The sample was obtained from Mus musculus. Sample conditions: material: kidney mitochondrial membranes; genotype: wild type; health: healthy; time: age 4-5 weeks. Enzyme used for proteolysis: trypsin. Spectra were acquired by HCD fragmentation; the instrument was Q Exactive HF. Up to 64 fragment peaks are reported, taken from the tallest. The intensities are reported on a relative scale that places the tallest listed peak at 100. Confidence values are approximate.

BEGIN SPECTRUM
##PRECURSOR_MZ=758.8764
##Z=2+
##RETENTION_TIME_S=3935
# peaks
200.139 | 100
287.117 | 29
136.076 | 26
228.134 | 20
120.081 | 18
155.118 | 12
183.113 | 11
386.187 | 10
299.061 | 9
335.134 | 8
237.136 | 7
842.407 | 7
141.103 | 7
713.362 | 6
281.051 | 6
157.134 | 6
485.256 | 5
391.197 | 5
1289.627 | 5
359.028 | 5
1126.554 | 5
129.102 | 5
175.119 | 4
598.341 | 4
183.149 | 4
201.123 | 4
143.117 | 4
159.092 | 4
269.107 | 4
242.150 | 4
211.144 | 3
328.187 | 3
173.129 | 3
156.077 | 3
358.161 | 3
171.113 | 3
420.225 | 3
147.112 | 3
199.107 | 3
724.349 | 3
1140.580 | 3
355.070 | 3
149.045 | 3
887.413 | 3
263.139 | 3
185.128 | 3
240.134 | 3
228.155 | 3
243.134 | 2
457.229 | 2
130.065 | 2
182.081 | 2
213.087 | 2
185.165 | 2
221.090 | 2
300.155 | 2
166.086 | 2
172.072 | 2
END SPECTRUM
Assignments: Imm-Y (136.076) | int. GN (172.072) | a2 (200.139) | int. YG (221.090) | b2 (228.134) | int. VH (237.136) | int. IE (243.134) | y2-H2O (269.107) | y2 (287.117) | int. DLV (328.187) | int. YGN (335.134) | int. IED (358.161) | y3 (386.187) | b3 (391.197) | int. EDLV (457.229) | y4 (485.256) | y5 (598.341) | y6 (713.362) | y7 (842.407) | y10 (1126.554) | y11 (1289.627)
Proposed sequence: NIYGNIEDLVVHM (0.99)
Formula: C67H105N17O21S | Calculated mass: 1515.7392 Da | Mass error: -0.6 ppm | Bond coverage: 8 of 12 | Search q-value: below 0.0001 | Observed mass: 1515.738 Da | Cleavage: one end was not made by the enzyme | Order not fixed by the main ion series: N1-I2, G4-I6, H12-M13